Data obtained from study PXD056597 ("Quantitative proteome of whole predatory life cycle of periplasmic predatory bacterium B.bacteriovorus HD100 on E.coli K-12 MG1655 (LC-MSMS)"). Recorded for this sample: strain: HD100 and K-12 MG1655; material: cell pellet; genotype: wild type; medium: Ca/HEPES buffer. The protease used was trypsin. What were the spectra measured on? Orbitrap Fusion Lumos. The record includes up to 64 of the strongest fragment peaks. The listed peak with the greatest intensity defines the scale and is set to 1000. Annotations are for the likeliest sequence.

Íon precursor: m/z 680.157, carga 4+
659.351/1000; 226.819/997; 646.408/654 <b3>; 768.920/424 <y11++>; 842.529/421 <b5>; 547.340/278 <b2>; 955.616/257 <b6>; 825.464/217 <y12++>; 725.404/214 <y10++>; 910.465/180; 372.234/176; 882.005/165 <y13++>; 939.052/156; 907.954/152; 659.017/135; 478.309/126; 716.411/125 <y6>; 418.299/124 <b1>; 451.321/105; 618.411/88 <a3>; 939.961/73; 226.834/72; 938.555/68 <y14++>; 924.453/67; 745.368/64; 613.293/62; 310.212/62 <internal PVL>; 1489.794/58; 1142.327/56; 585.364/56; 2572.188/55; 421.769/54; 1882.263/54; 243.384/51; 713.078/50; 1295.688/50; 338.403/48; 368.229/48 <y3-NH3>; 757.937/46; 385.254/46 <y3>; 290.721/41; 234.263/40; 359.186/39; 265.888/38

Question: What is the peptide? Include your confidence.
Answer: [TMTpro]-IEVPVLIISGEK[TMTpro]DMVTPIR
Conf.: high
Runners-up: none

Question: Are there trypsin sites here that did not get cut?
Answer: The sequence shows 1: after K12.

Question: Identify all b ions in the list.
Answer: b1, b2, b3, b5 and b6.